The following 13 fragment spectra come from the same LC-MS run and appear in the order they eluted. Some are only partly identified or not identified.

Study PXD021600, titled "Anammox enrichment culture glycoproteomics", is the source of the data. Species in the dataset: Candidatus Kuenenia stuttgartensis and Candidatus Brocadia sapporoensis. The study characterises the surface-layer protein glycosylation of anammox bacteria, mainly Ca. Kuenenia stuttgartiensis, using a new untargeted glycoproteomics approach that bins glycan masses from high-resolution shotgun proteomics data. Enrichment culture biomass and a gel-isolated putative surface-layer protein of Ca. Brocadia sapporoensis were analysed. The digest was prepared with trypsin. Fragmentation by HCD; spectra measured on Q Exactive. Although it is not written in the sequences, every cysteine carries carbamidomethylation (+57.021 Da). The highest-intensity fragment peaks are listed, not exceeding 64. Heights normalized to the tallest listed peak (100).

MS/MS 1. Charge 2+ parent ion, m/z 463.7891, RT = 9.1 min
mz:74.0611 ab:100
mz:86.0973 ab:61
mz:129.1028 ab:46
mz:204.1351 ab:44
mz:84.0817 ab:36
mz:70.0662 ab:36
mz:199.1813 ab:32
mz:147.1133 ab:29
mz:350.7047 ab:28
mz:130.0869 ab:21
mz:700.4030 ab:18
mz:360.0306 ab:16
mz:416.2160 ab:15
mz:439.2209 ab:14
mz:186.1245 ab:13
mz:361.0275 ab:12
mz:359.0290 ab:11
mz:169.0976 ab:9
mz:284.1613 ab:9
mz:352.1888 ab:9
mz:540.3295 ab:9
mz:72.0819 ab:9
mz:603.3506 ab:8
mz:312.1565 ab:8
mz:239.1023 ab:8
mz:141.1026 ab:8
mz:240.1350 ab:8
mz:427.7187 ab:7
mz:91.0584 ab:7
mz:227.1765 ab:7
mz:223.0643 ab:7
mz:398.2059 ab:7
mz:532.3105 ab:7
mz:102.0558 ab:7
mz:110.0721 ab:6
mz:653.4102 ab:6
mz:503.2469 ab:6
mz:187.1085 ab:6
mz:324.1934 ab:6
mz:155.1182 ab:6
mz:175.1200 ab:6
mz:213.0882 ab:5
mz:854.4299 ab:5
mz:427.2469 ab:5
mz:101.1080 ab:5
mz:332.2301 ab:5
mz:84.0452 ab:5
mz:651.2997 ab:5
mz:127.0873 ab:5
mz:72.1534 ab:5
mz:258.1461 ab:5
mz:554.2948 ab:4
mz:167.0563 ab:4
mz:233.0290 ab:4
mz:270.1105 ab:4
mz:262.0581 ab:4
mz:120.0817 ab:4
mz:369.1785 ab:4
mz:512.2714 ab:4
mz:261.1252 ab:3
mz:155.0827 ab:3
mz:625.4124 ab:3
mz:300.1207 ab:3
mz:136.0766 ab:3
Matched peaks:
- y1, 147.1133
- y3, 332.2301
- y5, 532.3105
- y6, 603.3506
- y7, 700.4030
- y7^2, 350.7047
- b2, 227.1765
- y1-H2O, 129.1028
- y1-NH3, 130.0869
- y5-NH3^2, 258.1461
- a2, 199.1813
- internal PAA, 240.1350
- internal PAAE, 369.1785
- internal PAAEGK, 554.2948
- immonium P, 70.0662
- immonium E-H2O, 84.0452
- immonium K-NH3, 84.0817
- immonium L/I, 86.0973
- immonium K, 101.1080
- immonium E, 102.0558
Peptide: LLPAAEGKK (75%); LLPAAEKGK (5%)
Precursor neutral mass: 925.564 Da

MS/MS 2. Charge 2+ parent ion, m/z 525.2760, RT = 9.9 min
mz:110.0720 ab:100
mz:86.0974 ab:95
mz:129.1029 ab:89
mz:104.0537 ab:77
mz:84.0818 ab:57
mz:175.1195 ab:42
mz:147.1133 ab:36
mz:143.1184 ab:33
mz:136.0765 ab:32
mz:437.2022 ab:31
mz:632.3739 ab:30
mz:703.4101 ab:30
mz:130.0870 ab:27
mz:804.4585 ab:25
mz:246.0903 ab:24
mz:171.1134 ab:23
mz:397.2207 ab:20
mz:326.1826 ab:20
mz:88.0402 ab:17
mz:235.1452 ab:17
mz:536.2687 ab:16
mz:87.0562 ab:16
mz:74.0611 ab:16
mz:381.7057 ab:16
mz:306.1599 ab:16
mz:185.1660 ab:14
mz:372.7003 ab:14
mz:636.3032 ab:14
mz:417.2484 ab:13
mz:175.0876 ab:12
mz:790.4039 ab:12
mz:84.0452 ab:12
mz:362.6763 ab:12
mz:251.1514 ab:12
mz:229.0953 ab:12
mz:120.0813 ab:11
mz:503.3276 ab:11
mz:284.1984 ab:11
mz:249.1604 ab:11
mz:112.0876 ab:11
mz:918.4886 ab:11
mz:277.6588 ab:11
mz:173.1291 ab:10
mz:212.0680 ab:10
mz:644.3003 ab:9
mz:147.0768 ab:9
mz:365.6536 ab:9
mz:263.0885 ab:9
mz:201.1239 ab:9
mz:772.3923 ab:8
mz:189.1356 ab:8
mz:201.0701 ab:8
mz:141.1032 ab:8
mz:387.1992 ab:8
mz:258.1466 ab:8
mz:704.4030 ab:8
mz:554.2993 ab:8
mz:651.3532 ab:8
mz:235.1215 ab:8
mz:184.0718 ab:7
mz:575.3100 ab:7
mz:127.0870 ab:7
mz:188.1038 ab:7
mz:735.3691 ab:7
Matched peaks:
- y1, 147.1133
- y4, 503.3276
- y5, 632.3739
- y6, 703.4101
- y7, 804.4585
- y8, 918.4886
- b2, 246.0903
- y1-H2O, 129.1029
- y1-NH3, 130.0870
- immonium T, 74.0611
- immonium E-H2O, 84.0452
- immonium K-NH3, 84.0818
- immonium L/I, 86.0974
- immonium N, 87.0562
- immonium M, 104.0537
- immonium R-NH3, 112.0876
Peptide: MNTAESLRK (95%)
Modified residues: none
Calculated mass: 1048.5335 Da
Precursor neutral mass: 1048.537 Da
Stretches of unproven order: S6-R8

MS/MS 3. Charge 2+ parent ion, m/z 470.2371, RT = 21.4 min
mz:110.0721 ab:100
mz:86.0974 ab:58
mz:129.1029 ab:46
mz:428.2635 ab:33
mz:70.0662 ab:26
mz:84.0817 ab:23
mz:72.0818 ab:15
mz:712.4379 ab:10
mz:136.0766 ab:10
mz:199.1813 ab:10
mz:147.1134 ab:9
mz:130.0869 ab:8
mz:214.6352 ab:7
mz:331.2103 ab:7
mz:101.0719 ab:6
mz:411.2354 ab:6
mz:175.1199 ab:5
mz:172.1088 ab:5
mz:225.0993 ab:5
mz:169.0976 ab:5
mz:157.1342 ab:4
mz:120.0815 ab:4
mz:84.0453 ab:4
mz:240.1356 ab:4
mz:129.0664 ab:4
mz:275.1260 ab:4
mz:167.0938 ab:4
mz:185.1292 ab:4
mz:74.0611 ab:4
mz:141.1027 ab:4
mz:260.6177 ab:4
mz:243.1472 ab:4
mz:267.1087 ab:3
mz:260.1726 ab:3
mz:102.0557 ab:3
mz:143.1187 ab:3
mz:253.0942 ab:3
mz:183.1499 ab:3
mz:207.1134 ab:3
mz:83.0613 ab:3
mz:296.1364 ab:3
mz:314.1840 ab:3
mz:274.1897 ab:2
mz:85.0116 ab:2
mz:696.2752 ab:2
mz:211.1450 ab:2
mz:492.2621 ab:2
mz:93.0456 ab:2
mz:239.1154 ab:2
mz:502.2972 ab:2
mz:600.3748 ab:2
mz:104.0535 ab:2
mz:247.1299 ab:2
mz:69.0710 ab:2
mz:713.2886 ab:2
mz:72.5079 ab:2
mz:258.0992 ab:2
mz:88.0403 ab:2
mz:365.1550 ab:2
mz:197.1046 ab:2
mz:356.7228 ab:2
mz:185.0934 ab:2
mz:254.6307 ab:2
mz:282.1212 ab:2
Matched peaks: nothing assigned
Peptide: not identified
Precursor neutral mass: 938.460 Da

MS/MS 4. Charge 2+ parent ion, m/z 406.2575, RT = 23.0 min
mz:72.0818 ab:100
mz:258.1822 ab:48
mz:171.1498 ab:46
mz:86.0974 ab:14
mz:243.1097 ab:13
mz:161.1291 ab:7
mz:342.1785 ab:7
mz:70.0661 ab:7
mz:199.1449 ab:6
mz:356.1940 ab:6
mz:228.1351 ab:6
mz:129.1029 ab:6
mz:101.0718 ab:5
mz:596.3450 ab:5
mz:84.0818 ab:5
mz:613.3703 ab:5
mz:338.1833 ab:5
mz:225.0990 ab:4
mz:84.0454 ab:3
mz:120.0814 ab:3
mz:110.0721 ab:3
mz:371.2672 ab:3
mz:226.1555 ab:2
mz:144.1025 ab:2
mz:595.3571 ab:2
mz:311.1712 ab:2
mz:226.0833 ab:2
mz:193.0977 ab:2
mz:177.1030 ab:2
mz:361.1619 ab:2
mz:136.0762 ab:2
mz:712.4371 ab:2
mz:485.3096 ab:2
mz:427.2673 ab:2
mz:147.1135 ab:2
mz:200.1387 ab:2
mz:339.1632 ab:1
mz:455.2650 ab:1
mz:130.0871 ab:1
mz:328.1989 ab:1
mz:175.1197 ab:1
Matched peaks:
- y1, 147.1135
- y4, 485.3096
- b4, 455.2650
- y1-H2O, 129.1029
- y1-NH3, 130.0871
- y2-H2O, 226.1555
- a4, 427.2673
- internal VNQ, 342.1785
- internal NQL, 356.1940
- immonium P, 70.0661
- immonium V, 72.0818
- immonium Q-NH3, 84.0454
- immonium K-NH3, 84.0818
- immonium L/I, 86.0974
- immonium Q, 101.0718
Peptide: LVNQLPK (25%)
Precursor neutral mass: 810.500 Da

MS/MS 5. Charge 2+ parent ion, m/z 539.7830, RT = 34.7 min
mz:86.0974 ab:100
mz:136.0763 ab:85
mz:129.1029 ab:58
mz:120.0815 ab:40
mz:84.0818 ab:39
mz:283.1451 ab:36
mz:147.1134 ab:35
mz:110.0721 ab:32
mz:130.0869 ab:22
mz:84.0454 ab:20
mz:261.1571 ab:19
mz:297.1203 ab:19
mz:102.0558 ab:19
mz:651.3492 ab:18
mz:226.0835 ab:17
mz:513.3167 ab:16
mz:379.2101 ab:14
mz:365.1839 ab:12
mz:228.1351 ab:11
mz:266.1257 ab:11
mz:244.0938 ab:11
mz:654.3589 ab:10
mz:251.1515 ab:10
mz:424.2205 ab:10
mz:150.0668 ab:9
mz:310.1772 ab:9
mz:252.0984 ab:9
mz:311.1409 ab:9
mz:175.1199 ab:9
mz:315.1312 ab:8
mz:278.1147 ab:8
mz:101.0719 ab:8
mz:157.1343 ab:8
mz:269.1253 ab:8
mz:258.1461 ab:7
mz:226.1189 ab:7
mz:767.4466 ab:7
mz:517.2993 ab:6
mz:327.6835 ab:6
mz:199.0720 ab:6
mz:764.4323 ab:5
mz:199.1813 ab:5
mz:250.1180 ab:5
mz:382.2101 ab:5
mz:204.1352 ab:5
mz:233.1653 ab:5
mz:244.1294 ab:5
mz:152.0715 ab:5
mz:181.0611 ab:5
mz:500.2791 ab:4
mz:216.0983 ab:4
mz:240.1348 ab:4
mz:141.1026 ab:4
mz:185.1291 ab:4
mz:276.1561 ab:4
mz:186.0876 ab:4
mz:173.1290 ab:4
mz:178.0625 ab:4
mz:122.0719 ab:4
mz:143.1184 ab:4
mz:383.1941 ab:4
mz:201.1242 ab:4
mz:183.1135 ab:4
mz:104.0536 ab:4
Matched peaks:
- y1, 147.1134
- y2, 261.1571
- y3, 424.2205
- y5, 651.3492
- y6, 764.4323
- b2, 244.0938
- b3, 315.1312
- y1-H2O, 129.1029
- y1-NH3, 130.0869
- y2-NH3, 244.1294
- b2-H2O, 226.0835
- b3-H2O, 297.1203
- a1, 102.0558
- a2, 216.0983
- internal AI-CO, 157.1343
- internal AI, 185.1291
- internal NA, 186.0876
- internal LN, 228.1351
- internal NY-CO, 250.1180
- internal NY, 278.1147
- immonium E-H2O, 84.0454
- immonium K-NH3, 84.0818
- immonium L/I, 86.0974
- immonium Y, 136.0763
Peptide: ENAILNYNK (85%)
Modified residues: none
Calculated mass: 1077.5455 Da
Precursor neutral mass: 1077.551 Da
Stretches of unproven order: E1-N2, L5-N6

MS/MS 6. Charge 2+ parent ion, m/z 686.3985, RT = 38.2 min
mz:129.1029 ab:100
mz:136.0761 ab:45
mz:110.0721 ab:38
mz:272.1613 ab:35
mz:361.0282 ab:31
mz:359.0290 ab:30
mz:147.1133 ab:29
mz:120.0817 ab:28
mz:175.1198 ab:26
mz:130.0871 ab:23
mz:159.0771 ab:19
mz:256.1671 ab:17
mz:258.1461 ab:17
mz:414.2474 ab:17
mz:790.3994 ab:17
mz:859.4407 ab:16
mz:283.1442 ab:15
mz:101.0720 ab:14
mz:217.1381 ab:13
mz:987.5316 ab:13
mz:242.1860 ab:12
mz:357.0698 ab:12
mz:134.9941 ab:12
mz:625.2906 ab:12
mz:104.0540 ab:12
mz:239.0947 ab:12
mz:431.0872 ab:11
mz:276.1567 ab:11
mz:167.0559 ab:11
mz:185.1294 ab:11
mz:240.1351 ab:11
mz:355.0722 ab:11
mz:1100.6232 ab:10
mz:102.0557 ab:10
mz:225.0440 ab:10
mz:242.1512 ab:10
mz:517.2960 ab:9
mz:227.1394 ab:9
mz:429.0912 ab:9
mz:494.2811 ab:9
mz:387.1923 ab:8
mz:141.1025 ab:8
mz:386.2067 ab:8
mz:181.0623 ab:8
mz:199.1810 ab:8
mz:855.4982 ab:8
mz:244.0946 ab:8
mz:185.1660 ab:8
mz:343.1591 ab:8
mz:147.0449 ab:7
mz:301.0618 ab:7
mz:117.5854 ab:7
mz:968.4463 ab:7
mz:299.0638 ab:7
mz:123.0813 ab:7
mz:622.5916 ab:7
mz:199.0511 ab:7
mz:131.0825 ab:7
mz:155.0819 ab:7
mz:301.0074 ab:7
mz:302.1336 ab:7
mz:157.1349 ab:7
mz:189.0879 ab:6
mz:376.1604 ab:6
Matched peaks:
- y1, 147.1133
- y2, 276.1567
- y4, 517.2960
- y7, 859.4407
- y8, 987.5316
- y8^2, 494.2811
- y9, 1100.6232
- b2, 159.0771
- b3, 272.1613
- b8, 855.4982
- y1-H2O, 129.1029
- y1-NH3, 130.0871
- y2-H2O, 258.1461
- y3-H2O, 386.2067
- y3-NH3, 387.1923
- a2, 131.0825
- immonium Q, 101.0720
- immonium E, 102.0557
Peptide: SAILKENVLQEK (95%)
Modified residues: none
Calculated mass: 1370.7769 Da
Precursor neutral mass: 1370.782 Da
Stretches of unproven order: S1-A2, E6-V8, L9-Q10

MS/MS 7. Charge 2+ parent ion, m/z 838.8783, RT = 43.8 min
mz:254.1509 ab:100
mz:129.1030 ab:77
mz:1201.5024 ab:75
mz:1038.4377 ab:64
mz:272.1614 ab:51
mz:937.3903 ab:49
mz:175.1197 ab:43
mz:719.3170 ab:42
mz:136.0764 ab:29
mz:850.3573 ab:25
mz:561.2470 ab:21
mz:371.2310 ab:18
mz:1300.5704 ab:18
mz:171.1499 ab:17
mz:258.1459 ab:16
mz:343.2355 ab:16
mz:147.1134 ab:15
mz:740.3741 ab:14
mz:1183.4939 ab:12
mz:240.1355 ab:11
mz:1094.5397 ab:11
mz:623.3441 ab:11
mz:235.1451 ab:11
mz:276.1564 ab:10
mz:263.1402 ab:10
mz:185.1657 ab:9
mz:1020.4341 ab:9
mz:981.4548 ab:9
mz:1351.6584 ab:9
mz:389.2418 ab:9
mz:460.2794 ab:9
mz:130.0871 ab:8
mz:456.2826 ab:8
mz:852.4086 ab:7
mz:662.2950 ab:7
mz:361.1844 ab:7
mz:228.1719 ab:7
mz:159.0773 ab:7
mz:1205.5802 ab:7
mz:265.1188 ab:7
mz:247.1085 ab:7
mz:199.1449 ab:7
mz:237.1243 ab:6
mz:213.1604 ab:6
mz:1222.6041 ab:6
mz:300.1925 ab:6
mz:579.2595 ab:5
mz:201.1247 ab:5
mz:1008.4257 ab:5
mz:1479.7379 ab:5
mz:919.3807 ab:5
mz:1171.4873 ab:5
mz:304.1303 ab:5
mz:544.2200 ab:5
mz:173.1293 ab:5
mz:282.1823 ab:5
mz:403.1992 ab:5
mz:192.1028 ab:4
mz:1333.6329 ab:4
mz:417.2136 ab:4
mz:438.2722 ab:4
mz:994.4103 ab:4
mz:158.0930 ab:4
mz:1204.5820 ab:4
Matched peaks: nothing assigned
Peptide: unidentified
Precursor neutral mass: 1675.742 Da

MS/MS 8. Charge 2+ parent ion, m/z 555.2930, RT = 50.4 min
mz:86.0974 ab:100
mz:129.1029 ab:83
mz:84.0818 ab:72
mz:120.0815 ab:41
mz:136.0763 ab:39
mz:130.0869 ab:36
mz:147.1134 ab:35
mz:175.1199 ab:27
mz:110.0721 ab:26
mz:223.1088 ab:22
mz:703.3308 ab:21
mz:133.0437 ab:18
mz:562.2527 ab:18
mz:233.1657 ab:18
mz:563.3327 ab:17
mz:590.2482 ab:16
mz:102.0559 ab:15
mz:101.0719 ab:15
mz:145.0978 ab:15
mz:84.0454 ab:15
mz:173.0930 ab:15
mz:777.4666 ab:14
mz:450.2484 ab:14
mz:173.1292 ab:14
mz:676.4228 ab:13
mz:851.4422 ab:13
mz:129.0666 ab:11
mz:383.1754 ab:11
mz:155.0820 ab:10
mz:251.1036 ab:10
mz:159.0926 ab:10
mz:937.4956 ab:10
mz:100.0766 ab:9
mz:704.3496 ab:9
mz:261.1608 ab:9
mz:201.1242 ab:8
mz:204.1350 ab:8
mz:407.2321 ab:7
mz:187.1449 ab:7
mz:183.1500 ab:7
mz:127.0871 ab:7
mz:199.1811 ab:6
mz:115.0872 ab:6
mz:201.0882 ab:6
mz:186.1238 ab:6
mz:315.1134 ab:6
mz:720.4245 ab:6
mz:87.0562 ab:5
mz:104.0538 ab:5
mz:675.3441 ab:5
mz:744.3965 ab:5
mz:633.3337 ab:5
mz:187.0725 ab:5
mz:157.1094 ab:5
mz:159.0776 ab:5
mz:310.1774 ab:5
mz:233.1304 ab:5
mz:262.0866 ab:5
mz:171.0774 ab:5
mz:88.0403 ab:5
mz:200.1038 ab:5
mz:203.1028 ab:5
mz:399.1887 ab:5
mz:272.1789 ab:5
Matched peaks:
- y1, 175.1199
- y3, 450.2484
- y4, 563.3327
- y5, 676.4228
- y6, 777.4666
- y7, 937.4956
- b2, 173.0930
- y1-H2O, 157.1094
- b2-H2O, 155.0820
- b3-H2O, 315.1134
- a2, 145.0978
- immonium Q-NH3, 84.0454
- immonium L/I, 86.0974
- immonium Q, 101.0719
- immonium F, 120.0815
- immonium C(cam), 133.0437
Peptide: ATCTLLFQR (95%)
Modified residues: only the fixed ones
Calculated mass: 1108.5699 Da
Protein: Uncharacterized protein (KsCSTR_22530, Q1Q3E3)
Precursor neutral mass: 1108.571 Da
Stretches of unproven order: A1-T2, F7-Q8

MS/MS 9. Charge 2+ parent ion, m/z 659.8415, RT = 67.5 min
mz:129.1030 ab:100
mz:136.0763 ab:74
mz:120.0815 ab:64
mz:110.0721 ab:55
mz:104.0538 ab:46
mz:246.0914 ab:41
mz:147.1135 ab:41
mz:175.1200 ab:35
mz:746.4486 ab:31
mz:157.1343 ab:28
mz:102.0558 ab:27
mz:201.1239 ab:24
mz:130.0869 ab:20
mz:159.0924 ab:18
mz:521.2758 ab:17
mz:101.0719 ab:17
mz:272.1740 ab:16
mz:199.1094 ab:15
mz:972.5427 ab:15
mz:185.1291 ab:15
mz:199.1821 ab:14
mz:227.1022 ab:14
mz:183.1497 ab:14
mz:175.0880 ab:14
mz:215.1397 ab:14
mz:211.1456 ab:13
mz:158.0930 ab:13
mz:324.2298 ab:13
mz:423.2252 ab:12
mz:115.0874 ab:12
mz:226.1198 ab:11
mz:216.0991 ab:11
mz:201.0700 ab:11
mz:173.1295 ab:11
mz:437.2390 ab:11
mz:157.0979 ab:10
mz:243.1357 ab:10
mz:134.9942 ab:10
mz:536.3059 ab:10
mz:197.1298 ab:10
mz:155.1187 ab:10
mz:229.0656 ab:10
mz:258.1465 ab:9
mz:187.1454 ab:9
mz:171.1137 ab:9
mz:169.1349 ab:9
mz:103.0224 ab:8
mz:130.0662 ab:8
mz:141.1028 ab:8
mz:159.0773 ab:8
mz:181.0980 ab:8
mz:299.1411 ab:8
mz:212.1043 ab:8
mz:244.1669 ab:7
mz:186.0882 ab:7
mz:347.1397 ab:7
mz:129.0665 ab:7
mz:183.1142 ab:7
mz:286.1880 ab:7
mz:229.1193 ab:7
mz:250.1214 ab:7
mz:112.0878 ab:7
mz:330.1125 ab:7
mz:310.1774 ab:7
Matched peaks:
- y1, 147.1135
- y3, 423.2252
- y4, 536.3059
- y6, 746.4486
- y8, 972.5427
- b2, 246.0914
- b3, 347.1397
- y1-H2O, 129.1030
- y1-NH3, 130.0869
- y2-H2O, 258.1465
- b2-NH3, 229.0656
- b3-NH3, 330.1125
- internal PLI, 324.2298
- internal PEPL, 437.2390
- immonium E, 102.0558
- immonium M, 104.0538
- immonium F, 120.0815
Peptide: MNTPEPLIFEK (90%)
Modified residues: none
Calculated mass: 1317.6639 Da
Protein: Probable glycine dehydrogenase (decarboxylating) subunit 2 (gcvPB, A0A2C9CD15)
Precursor neutral mass: 1317.668 Da
Stretches of unproven order: M1-N2, P4-E5, P6-L7, F9-E10

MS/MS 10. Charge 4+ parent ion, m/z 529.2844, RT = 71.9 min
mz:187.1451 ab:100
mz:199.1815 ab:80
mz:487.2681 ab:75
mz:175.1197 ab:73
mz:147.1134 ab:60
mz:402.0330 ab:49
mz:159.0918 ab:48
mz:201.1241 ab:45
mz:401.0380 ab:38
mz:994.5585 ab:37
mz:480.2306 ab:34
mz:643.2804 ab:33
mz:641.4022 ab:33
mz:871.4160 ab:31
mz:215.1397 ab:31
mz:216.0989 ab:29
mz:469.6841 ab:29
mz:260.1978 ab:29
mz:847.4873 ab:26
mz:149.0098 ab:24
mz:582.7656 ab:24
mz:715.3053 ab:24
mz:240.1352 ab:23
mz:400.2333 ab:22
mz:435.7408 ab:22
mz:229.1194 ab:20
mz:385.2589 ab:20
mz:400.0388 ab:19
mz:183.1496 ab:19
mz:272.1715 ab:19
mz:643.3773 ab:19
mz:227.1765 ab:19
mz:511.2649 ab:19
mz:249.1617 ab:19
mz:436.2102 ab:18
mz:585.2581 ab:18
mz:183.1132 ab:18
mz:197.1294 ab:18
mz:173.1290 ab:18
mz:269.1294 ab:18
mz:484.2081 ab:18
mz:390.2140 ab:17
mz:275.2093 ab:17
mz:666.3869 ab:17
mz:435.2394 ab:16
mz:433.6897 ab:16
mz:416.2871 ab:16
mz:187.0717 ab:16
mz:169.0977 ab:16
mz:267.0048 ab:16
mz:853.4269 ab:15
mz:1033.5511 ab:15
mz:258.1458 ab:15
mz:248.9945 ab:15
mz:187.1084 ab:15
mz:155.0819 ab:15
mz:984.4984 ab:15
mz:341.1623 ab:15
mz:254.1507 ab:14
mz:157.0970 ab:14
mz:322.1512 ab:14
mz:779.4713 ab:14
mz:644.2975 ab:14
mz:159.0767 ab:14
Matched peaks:
- y1, 147.1134
- y2, 275.2093
- y5, 666.3869
- y6, 779.4713
- y8, 994.5585
- b17^2, 984.4984
- b4-H2O, 484.2081
- b5-H2O, 585.2581
Peptide: EEKDTFGVTISQIDLYKK (65%)
Precursor neutral mass: 2113.108 Da

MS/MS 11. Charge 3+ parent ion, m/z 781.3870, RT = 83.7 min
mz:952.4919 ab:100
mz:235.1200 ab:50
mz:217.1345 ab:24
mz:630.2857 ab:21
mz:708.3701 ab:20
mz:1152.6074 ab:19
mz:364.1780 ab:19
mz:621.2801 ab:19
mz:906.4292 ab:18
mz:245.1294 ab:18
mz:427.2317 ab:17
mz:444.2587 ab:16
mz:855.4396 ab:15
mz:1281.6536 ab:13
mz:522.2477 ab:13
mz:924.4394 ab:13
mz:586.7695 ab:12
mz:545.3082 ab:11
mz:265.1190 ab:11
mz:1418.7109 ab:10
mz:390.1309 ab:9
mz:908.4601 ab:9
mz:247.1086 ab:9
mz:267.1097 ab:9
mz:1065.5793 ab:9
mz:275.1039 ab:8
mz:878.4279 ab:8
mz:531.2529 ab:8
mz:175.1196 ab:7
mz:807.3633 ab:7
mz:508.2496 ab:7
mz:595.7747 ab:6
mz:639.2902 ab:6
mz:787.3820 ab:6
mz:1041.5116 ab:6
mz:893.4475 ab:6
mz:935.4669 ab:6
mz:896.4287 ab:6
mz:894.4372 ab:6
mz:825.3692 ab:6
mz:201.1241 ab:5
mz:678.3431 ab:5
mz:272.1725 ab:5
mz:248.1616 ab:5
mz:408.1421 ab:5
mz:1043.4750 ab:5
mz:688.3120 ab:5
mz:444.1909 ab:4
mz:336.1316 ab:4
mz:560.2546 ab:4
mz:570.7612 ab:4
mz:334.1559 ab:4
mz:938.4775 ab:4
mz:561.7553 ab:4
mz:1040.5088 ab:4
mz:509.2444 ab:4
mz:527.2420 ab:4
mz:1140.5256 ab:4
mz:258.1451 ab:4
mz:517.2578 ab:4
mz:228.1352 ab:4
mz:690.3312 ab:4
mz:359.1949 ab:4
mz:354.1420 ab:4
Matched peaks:
- y1, 175.1196
- y5^2, 334.1559
- y7, 825.3692
- y8, 924.4394
- b2, 245.1294
- b4, 560.2546
- b11, 1418.7109
- y7-H2O, 807.3633
- y8-H2O, 906.4292
- y17-H2O^2, 1040.5088
- a2, 217.1345
Peptide: MLWEKYQPEGRVSAFCNAR (50%)
Precursor neutral mass: 2341.139 Da

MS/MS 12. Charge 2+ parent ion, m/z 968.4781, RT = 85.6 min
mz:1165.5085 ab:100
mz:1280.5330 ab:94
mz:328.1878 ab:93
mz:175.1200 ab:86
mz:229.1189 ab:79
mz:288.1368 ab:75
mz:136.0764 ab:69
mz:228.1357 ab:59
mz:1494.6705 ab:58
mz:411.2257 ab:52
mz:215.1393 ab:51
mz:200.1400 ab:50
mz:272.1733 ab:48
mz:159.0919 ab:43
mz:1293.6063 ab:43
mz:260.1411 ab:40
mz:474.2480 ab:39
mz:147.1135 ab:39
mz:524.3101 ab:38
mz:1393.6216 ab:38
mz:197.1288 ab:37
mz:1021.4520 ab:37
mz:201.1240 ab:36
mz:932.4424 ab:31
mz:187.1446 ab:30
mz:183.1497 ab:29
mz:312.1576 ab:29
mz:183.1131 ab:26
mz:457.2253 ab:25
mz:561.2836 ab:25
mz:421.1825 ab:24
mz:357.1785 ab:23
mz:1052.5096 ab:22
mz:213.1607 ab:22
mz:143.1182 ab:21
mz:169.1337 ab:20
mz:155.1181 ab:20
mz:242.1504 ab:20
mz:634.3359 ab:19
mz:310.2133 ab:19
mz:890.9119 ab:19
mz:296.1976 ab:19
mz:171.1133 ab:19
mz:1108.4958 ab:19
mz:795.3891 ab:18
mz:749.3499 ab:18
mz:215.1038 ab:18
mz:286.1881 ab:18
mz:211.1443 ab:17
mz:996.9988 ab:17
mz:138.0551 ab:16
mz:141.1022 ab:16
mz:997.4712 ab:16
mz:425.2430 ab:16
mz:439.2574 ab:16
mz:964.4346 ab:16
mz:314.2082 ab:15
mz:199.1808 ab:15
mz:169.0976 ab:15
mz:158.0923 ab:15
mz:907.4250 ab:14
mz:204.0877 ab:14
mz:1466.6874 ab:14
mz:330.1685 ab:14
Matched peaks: nothing assigned
Peptide: unidentified
Precursor neutral mass: 1934.942 Da

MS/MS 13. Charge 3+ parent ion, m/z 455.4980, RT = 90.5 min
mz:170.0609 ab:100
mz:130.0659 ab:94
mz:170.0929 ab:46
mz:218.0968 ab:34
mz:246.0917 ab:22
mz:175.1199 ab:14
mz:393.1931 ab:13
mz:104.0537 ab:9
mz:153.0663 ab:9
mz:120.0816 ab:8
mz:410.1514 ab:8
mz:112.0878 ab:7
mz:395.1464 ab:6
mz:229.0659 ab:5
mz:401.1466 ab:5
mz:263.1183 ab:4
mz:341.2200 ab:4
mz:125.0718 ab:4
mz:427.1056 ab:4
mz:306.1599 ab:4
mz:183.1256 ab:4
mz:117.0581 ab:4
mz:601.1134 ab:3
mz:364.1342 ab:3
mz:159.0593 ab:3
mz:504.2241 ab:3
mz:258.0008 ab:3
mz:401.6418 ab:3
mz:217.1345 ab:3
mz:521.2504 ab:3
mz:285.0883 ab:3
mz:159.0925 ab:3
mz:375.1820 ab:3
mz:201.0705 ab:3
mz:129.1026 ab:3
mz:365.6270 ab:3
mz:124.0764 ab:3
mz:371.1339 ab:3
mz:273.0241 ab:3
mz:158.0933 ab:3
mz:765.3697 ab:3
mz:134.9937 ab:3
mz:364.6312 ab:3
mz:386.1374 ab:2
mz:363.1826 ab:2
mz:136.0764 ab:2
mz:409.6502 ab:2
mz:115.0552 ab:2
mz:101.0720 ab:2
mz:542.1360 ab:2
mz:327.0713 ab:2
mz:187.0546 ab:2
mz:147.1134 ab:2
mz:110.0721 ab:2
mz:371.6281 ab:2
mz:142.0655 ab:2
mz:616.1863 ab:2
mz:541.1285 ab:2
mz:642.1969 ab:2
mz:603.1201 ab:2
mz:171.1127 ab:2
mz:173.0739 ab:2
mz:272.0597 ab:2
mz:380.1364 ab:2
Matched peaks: nothing assigned
Peptide: unknown
Precursor neutral mass: 1363.472 Da